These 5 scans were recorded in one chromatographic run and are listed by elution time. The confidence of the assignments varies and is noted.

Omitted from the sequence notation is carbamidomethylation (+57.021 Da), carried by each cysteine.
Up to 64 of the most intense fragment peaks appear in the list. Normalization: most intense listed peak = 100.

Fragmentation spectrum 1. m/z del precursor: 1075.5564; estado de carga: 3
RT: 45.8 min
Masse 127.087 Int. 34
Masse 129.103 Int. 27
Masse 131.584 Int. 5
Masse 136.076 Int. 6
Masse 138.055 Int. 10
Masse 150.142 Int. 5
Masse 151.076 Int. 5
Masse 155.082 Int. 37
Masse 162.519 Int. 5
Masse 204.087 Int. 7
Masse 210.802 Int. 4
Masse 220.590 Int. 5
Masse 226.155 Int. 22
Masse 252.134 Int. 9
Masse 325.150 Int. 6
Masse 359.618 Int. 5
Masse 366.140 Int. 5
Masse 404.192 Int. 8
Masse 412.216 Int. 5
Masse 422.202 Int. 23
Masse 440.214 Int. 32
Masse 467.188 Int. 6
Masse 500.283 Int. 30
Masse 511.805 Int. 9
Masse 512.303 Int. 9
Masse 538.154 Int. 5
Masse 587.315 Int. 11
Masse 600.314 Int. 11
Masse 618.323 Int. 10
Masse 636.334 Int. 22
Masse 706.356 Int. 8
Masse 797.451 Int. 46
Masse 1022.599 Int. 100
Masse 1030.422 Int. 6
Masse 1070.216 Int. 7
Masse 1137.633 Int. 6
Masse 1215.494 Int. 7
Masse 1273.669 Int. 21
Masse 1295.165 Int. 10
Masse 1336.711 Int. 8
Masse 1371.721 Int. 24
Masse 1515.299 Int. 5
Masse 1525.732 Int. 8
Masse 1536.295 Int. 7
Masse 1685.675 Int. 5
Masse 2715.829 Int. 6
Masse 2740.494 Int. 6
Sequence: GPPSTPVPTQTQ(deam)NPESRLQADPKPISPQQK [30%]; else GPPSTPVPTQ(deam)TQNPESRLQADPKPISPQQK [30%]; else GPPSTPVPTQTQN(deam)PESRLQADPKPISPQQK [15%]; else GPPSTPVPTQTQNPESRLQ(deam)ADPKPISPQQK [10%]
Protein's organism: Homo sapiens
Matched peaks (top candidate):
Masse 127.087 Int. 34 <a2>
Masse 129.103 Int. 27 <y1-H2O>
Masse 131.584 Int. 5 <unknown>
Masse 136.076 Int. 6 <unknown>
Masse 138.055 Int. 10 <unknown>
Masse 150.142 Int. 5 <unknown>
Masse 151.076 Int. 5 <unknown>
Masse 155.082 Int. 37 <b2>
Masse 162.519 Int. 5 <unknown>
Masse 204.087 Int. 7 <unknown>
Masse 210.802 Int. 4 <unknown>
Masse 220.590 Int. 5 <unknown>
Masse 226.155 Int. 22 <internal PK>
Masse 252.134 Int. 9 <b3>
Masse 325.150 Int. 6 <unknown>
Masse 359.618 Int. 5 <unknown>
Masse 366.140 Int. 5 <unknown>
Masse 404.192 Int. 8 <unknown>
Masse 412.216 Int. 5 <a5>
Masse 422.202 Int. 23 <b5-H2O>
Masse 440.214 Int. 32 <b5>
Masse 467.188 Int. 6 <unknown>
Masse 500.283 Int. 30 <y4>
Masse 511.805 Int. 9 <y9(2+)>
Masse 512.303 Int. 9 <y9(2+) M+1>
Masse 538.154 Int. 5 <unknown>
Masse 587.315 Int. 11 <y5>
Masse 600.314 Int. 11 <unknown>
Masse 618.323 Int. 10 <b7-H2O>
Masse 636.334 Int. 22 <b7>
Masse 706.356 Int. 8 <unknown>
Masse 797.451 Int. 46 <y7>
Masse 1022.599 Int. 100 <y9>
Masse 1030.422 Int. 6 <unknown>
Masse 1070.216 Int. 7 <unknown>
Masse 1137.633 Int. 6 <y10>
Masse 1215.494 Int. 7 <unknown>
Masse 1273.669 Int. 21 <unknown>
Masse 1295.165 Int. 10 <y23(2+)>
Masse 1336.711 Int. 8 <y12>
Masse 1371.721 Int. 24 <unknown>
Masse 1515.299 Int. 5 <unknown>
Masse 1525.732 Int. 8 <unknown>
Masse 1536.295 Int. 7 <unknown>
Masse 1685.675 Int. 5 <unknown>
Masse 2715.829 Int. 6 <unknown>
Masse 2740.494 Int. 6 <unknown>

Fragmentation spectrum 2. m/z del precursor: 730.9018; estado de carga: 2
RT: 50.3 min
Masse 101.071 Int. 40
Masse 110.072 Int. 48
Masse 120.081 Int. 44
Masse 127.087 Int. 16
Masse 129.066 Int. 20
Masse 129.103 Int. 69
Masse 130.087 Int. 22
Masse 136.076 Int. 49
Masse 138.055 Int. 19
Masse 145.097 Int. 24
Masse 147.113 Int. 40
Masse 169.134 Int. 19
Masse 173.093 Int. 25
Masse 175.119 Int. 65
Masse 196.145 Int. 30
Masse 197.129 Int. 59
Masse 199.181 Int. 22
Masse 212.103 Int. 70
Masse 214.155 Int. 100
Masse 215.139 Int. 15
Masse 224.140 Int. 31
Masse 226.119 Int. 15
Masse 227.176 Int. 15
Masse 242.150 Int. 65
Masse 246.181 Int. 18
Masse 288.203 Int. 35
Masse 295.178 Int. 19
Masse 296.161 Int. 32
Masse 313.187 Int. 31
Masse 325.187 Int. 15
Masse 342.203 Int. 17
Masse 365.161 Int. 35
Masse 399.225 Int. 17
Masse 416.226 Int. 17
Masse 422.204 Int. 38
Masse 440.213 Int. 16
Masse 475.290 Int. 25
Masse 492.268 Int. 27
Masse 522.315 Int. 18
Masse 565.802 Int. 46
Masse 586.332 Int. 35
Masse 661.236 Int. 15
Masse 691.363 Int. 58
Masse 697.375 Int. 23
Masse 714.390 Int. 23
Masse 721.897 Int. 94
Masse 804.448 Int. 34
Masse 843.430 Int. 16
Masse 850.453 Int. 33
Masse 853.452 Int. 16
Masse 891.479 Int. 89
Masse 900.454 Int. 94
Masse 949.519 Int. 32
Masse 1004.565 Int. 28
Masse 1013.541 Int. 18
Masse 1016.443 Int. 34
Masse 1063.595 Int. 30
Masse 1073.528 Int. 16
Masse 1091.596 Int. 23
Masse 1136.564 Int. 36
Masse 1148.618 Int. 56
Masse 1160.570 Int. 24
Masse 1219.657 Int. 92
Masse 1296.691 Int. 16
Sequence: QLAGSLSLSETQVK [99%]
Protein's organism: Homo sapiens
Order not fixed by the main ion series: Q1-L2, S9-E10, T11-Q12
Matched peaks:
Masse 101.071 Int. 40 <a1>
Masse 110.072 Int. 48 <unknown>
Masse 120.081 Int. 44 <unknown>
Masse 127.087 Int. 16 <unknown>
Masse 129.066 Int. 20 <internal AG>
Masse 129.103 Int. 69 <y1-H2O>
Masse 130.087 Int. 22 <y1-NH3>
Masse 136.076 Int. 49 <unknown>
Masse 138.055 Int. 19 <unknown>
Masse 145.097 Int. 24 <unknown>
Masse 147.113 Int. 40 <y1>
Masse 169.134 Int. 19 <unknown>
Masse 173.093 Int. 25 <unknown>
Masse 175.119 Int. 65 <unknown>
Masse 196.145 Int. 30 <unknown>
Masse 197.129 Int. 59 <unknown>
Masse 199.181 Int. 22 <unknown>
Masse 212.103 Int. 70 <unknown>
Masse 214.155 Int. 100 <a2>
Masse 215.139 Int. 15 <unknown>
Masse 224.140 Int. 31 <b2-H2O>
Masse 226.119 Int. 15 <unknown>
Masse 227.176 Int. 15 <unknown>
Masse 242.150 Int. 65 <b2>
Masse 246.181 Int. 18 <y2>
Masse 288.203 Int. 35 <unknown>
Masse 295.178 Int. 19 <b3-H2O>
Masse 296.161 Int. 32 <b3-NH3>
Masse 313.187 Int. 31 <b3>
Masse 325.187 Int. 15 <unknown>
Masse 342.203 Int. 17 <unknown>
Masse 365.161 Int. 35 <unknown>
Masse 399.225 Int. 17 <unknown>
Masse 416.226 Int. 17 <unknown>
Masse 422.204 Int. 38 <unknown>
Masse 440.213 Int. 16 <b5-NH3>
Masse 475.290 Int. 25 <y4>
Masse 492.268 Int. 27 <unknown>
Masse 522.315 Int. 18 <unknown>
Masse 565.802 Int. 46 <y11-H2O(2+)>
Masse 586.332 Int. 35 <unknown>
Masse 661.236 Int. 15 <unknown>
Masse 691.363 Int. 58 <y6>
Masse 697.375 Int. 23 <unknown>
Masse 714.390 Int. 23 <unknown>
Masse 721.897 Int. 94 <prec-H2O(2+)>
Masse 804.448 Int. 34 <y7>
Masse 843.430 Int. 16 <unknown>
Masse 850.453 Int. 33 <unknown>
Masse 853.452 Int. 16 <unknown>
Masse 891.479 Int. 89 <y8>
Masse 900.454 Int. 94 <unknown>
Masse 949.519 Int. 32 <unknown>
Masse 1004.565 Int. 28 <y9>
Masse 1013.541 Int. 18 <unknown>
Masse 1016.443 Int. 34 <unknown>
Masse 1063.595 Int. 30 <unknown>
Masse 1073.528 Int. 16 <unknown>
Masse 1091.596 Int. 23 <y10>
Masse 1136.564 Int. 36 <unknown>
Masse 1148.618 Int. 56 <y11>
Masse 1160.570 Int. 24 <unknown>
Masse 1219.657 Int. 92 <y12>
Masse 1296.691 Int. 16 <b13-H2O>

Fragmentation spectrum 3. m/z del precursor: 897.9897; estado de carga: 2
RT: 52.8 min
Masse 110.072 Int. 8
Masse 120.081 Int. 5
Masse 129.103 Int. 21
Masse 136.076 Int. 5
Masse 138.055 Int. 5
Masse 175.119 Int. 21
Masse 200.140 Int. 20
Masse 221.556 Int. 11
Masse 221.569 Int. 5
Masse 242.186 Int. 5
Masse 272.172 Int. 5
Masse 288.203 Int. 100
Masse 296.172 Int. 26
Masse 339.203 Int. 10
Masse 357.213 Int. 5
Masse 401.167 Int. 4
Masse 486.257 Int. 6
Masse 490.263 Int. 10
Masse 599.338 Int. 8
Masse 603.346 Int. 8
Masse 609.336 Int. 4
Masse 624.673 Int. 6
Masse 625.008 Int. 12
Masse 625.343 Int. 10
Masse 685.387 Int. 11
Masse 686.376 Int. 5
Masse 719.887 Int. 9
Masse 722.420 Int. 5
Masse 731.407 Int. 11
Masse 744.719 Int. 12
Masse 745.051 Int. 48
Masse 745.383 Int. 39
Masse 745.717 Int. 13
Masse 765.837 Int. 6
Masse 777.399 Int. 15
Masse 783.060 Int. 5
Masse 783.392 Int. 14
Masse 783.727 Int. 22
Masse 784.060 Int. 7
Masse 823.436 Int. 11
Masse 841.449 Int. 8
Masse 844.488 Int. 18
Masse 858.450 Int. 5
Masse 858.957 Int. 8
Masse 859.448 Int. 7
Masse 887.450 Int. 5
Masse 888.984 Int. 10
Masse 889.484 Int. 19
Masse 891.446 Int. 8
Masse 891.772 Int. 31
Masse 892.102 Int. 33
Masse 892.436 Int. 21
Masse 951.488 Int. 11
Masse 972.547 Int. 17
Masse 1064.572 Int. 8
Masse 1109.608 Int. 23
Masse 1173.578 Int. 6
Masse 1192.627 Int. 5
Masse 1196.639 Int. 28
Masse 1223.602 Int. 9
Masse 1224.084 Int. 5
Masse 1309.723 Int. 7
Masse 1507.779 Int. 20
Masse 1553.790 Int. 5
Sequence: LKDELSHQLQLSDIR [99%]
Protein's organism: Homo sapiens
Order not fixed by the main ion series: S12-D13
Matched peaks:
Masse 110.072 Int. 8 <immonium H>
Masse 120.081 Int. 5 <unknown>
Masse 129.103 Int. 21 <unknown>
Masse 136.076 Int. 5 <unknown>
Masse 138.055 Int. 5 <unknown>
Masse 175.119 Int. 21 <y1>
Masse 200.140 Int. 20 <unknown>
Masse 221.556 Int. 11 <unknown>
Masse 221.569 Int. 5 <unknown>
Masse 242.186 Int. 5 <b2>
Masse 272.172 Int. 5 <unknown>
Masse 288.203 Int. 100 <y2>
Masse 296.172 Int. 26 <unknown>
Masse 339.203 Int. 10 <b3-H2O>
Masse 357.213 Int. 5 <b3>
Masse 401.167 Int. 4 <unknown>
Masse 486.257 Int. 6 <b4>
Masse 490.263 Int. 10 <y4>
Masse 599.338 Int. 8 <b5>
Masse 603.346 Int. 8 <y5>
Masse 609.336 Int. 4 <unknown>
Masse 624.673 Int. 6 <unknown>
Masse 625.008 Int. 12 <unknown>
Masse 625.343 Int. 10 <unknown>
Masse 685.387 Int. 11 <unknown>
Masse 686.376 Int. 5 <b6>
Masse 719.887 Int. 9 <y12(2+)>
Masse 722.420 Int. 5 <unknown>
Masse 731.407 Int. 11 <y6>
Masse 744.719 Int. 12 <unknown>
Masse 745.051 Int. 48 <unknown>
Masse 745.383 Int. 39 <b13-H2O(2+)>
Masse 745.717 Int. 13 <unknown>
Masse 765.837 Int. 6 <unknown>
Masse 777.399 Int. 15 <y13(2+)>
Masse 783.060 Int. 5 <unknown>
Masse 783.392 Int. 14 <unknown>
Masse 783.727 Int. 22 <unknown>
Masse 784.060 Int. 7 <unknown>
Masse 823.436 Int. 11 <b7>
Masse 841.449 Int. 8 <y14(2+)>
Masse 844.488 Int. 18 <y7>
Masse 858.450 Int. 5 <unknown>
Masse 858.957 Int. 8 <unknown>
Masse 859.448 Int. 7 <unknown>
Masse 887.450 Int. 5 <unknown>
Masse 888.984 Int. 10 <prec-H2O(2+)>
Masse 889.484 Int. 19 <prec-NH3(2+)>
Masse 891.446 Int. 8 <unknown>
Masse 891.772 Int. 31 <unknown>
Masse 892.102 Int. 33 <unknown>
Masse 892.436 Int. 21 <unknown>
Masse 951.488 Int. 11 <b8>
Masse 972.547 Int. 17 <y8>
Masse 1064.572 Int. 8 <b9>
Masse 1109.608 Int. 23 <y9>
Masse 1173.578 Int. 6 <unknown>
Masse 1192.627 Int. 5 <b10>
Masse 1196.639 Int. 28 <y10>
Masse 1223.602 Int. 9 <unknown>
Masse 1224.084 Int. 5 <unknown>
Masse 1309.723 Int. 7 <y11>
Masse 1507.779 Int. 20 <b13>
Masse 1553.790 Int. 5 <y13>

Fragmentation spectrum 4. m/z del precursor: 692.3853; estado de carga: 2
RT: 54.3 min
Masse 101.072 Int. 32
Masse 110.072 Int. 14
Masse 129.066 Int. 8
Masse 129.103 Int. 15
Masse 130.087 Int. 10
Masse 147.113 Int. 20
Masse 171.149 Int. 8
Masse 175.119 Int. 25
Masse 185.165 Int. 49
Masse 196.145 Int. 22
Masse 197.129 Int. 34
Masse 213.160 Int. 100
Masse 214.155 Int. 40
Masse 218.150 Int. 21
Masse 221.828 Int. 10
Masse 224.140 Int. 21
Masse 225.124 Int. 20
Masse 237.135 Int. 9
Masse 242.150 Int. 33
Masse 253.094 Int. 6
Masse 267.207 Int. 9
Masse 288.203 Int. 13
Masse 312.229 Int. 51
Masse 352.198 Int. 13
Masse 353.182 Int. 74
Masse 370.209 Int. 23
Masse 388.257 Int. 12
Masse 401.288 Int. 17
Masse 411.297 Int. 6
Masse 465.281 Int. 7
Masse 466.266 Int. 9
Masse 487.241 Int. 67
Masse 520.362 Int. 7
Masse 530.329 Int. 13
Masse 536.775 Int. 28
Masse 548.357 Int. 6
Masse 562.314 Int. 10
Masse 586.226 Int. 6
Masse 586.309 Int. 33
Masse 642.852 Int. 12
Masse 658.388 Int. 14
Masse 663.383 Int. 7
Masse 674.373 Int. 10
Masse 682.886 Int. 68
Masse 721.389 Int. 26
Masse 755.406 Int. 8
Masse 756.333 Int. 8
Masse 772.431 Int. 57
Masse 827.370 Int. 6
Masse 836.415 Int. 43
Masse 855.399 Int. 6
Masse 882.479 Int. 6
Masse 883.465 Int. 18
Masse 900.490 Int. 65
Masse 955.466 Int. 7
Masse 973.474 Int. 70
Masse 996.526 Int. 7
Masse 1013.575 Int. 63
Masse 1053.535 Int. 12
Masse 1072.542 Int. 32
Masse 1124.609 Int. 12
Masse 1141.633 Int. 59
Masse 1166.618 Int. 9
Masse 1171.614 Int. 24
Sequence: QLQLQNQELLR picked at isotope +1 [90%]
Protein's organism: Homo sapiens
Order not fixed by the main ion series: Q1-L2
Matched peaks:
Masse 101.072 Int. 32 <a1>
Masse 110.072 Int. 14 <unknown>
Masse 129.066 Int. 8 <unknown>
Masse 129.103 Int. 15 <unknown>
Masse 130.087 Int. 10 <unknown>
Masse 147.113 Int. 20 <unknown>
Masse 171.149 Int. 8 <unknown>
Masse 175.119 Int. 25 <y1>
Masse 185.165 Int. 49 <unknown>
Masse 196.145 Int. 22 <unknown>
Masse 197.129 Int. 34 <unknown>
Masse 213.160 Int. 100 <unknown>
Masse 214.155 Int. 40 <a2>
Masse 218.150 Int. 21 <unknown>
Masse 221.828 Int. 10 <unknown>
Masse 224.140 Int. 21 <b2-H2O>
Masse 225.124 Int. 20 <b2-NH3>
Masse 237.135 Int. 9 <unknown>
Masse 242.150 Int. 33 <b2>
Masse 253.094 Int. 6 <unknown>
Masse 267.207 Int. 9 <unknown>
Masse 288.203 Int. 13 <y2>
Masse 312.229 Int. 51 <unknown>
Masse 352.198 Int. 13 <b3-H2O>
Masse 353.182 Int. 74 <b3-NH3>
Masse 370.209 Int. 23 <b3>
Masse 388.257 Int. 12 <unknown>
Masse 401.288 Int. 17 <y3>
Masse 411.297 Int. 6 <unknown>
Masse 465.281 Int. 7 <b4-H2O>
Masse 466.266 Int. 9 <b4-NH3>
Masse 487.241 Int. 67 <unknown>
Masse 520.362 Int. 7 <unknown>
Masse 530.329 Int. 13 <y4>
Masse 536.775 Int. 28 <unknown>
Masse 548.357 Int. 6 <unknown>
Masse 562.314 Int. 10 <y9-H2O(2+)>
Masse 586.226 Int. 6 <unknown>
Masse 586.309 Int. 33 <unknown>
Masse 642.852 Int. 12 <unknown>
Masse 658.388 Int. 14 <y5>
Masse 663.383 Int. 7 <unknown>
Masse 674.373 Int. 10 <unknown>
Masse 682.886 Int. 68 <prec-H2O(2+)>
Masse 721.389 Int. 26 <unknown>
Masse 755.406 Int. 8 <y6-NH3>
Masse 756.333 Int. 8 <unknown>
Masse 772.431 Int. 57 <y6>
Masse 827.370 Int. 6 <unknown>
Masse 836.415 Int. 43 <unknown>
Masse 855.399 Int. 6 <unknown>
Masse 882.479 Int. 6 <y7-H2O>
Masse 883.465 Int. 18 <y7-NH3>
Masse 900.490 Int. 65 <y7>
Masse 955.466 Int. 7 <unknown>
Masse 973.474 Int. 70 <unknown>
Masse 996.526 Int. 7 <unknown>
Masse 1013.575 Int. 63 <y8>
Masse 1053.535 Int. 12 <unknown>
Masse 1072.542 Int. 32 <unknown>
Masse 1124.609 Int. 12 <y9-NH3>
Masse 1141.633 Int. 59 <y9>
Masse 1166.618 Int. 9 <unknown>
Masse 1171.614 Int. 24 <unknown>
Apparently also in the isolation window: VLVVHDGFEGLAK [z=2] - y1 147.11, b2 213.16, y2 218.15, b3 312.23, y4 388.26, b4 411.30, b5 548.36, b6 663.38, y7 721.39, y8 836.42, y9 973.47, b10 1053.54, y10 1072.54, b11 1166.62, y11 1171.61

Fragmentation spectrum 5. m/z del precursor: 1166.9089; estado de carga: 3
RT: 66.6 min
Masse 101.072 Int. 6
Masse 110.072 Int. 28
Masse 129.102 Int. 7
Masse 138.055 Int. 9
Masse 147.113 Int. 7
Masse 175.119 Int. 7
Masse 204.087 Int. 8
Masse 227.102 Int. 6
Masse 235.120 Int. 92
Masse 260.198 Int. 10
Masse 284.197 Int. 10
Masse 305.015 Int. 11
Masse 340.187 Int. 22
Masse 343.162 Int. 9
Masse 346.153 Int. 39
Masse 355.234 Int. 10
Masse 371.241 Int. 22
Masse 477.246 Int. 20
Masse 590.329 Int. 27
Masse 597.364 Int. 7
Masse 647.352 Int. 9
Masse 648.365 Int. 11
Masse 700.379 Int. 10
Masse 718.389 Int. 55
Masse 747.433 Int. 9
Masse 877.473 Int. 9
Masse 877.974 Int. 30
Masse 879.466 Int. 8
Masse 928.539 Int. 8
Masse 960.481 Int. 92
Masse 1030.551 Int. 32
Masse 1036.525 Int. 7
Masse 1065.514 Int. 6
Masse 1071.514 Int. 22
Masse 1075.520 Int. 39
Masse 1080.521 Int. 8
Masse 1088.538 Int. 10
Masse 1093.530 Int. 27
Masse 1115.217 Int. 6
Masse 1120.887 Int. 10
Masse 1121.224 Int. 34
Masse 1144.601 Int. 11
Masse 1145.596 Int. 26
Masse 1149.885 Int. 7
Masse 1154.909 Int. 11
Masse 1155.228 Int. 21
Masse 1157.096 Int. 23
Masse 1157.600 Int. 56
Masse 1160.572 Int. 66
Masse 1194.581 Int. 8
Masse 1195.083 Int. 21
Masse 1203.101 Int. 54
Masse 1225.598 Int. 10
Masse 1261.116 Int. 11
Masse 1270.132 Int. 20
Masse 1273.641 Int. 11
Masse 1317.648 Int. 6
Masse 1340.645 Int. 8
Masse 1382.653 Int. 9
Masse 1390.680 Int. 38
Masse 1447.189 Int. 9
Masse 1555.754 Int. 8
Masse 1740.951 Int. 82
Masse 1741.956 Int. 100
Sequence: HPELLQPYDPEKNELNLQNHQPSESNWLK picked at isotope +1 [90%]
Protein's organism: Homo sapiens
Order not fixed by the main ion series: E3-L4, P7-D9, P10-N19, P22-E24, S25-W27
Matched peaks:
Masse 101.072 Int. 6 <immonium Q>
Masse 110.072 Int. 28 <immonium H>
Masse 129.102 Int. 7 <y1-H2O>
Masse 138.055 Int. 9 <unknown>
Masse 147.113 Int. 7 <y1>
Masse 175.119 Int. 7 <unknown>
Masse 204.087 Int. 8 <unknown>
Masse 227.102 Int. 6 <internal PE>
Masse 235.120 Int. 92 <b2>
Masse 260.198 Int. 10 <y2>
Masse 284.197 Int. 10 <unknown>
Masse 305.015 Int. 11 <unknown>
Masse 340.187 Int. 22 <internal PEL>
Masse 343.162 Int. 9 <unknown>
Masse 346.153 Int. 39 <b3-H2O>
Masse 355.234 Int. 10 <internal LLQ>
Masse 371.241 Int. 22 <unknown>
Masse 477.246 Int. 20 <b4>
Masse 590.329 Int. 27 <b5>
Masse 597.364 Int. 7 <unknown>
Masse 647.352 Int. 9 <y5>
Masse 648.365 Int. 11 <unknown>
Masse 700.379 Int. 10 <b6-H2O>
Masse 718.389 Int. 55 <b6>
Masse 747.433 Int. 9 <unknown>
Masse 877.473 Int. 9 <unknown>
Masse 877.974 Int. 30 <unknown>
Masse 879.466 Int. 8 <unknown>
Masse 928.539 Int. 8 <unknown>
Masse 960.481 Int. 92 <y8>
Masse 1030.551 Int. 32 <unknown>
Masse 1036.525 Int. 7 <unknown>
Masse 1065.514 Int. 6 <unknown>
Masse 1071.514 Int. 22 <y9-NH3>
Masse 1075.520 Int. 39 <b9-H2O>
Masse 1080.521 Int. 8 <unknown>
Masse 1088.538 Int. 10 <y9>
Masse 1093.530 Int. 27 <b9>
Masse 1115.217 Int. 6 <unknown>
Masse 1120.887 Int. 10 <y28(3+)>
Masse 1121.224 Int. 34 <y28(3+) M+1>
Masse 1144.601 Int. 11 <unknown>
Masse 1145.596 Int. 26 <unknown>
Masse 1149.885 Int. 7 <unknown>
Masse 1154.909 Int. 11 <unknown>
Masse 1155.228 Int. 21 <unknown>
Masse 1157.096 Int. 23 <unknown>
Masse 1157.600 Int. 56 <unknown>
Masse 1160.572 Int. 66 <prec-H2O(3+)>
Masse 1194.581 Int. 8 <y20-NH3(2+)>
Masse 1195.083 Int. 21 <y20-NH3(2+) M+1>
Masse 1203.101 Int. 54 <y20(2+)>
Masse 1225.598 Int. 10 <y10>
Masse 1261.116 Int. 11 <b21-NH3(2+)>
Masse 1270.132 Int. 20 <unknown>
Masse 1273.641 Int. 11 <unknown>
Masse 1317.648 Int. 6 <unknown>
Masse 1340.645 Int. 8 <unknown>
Masse 1382.653 Int. 9 <unknown>
Masse 1390.680 Int. 38 <y23(2+)>
Masse 1447.189 Int. 9 <unknown>
Masse 1555.754 Int. 8 <unknown>
Masse 1740.951 Int. 82 <unknown>
Masse 1741.956 Int. 100 <unknown>

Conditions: The sample originates from Homo sapiens. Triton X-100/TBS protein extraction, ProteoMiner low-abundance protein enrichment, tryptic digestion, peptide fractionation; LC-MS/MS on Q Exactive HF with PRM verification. Sample conditions: material: kidney tissue; method: LC-MS/MS, Q Exactive HF. Proteolytic enzyme: trypsin. Fragmentation | HCD.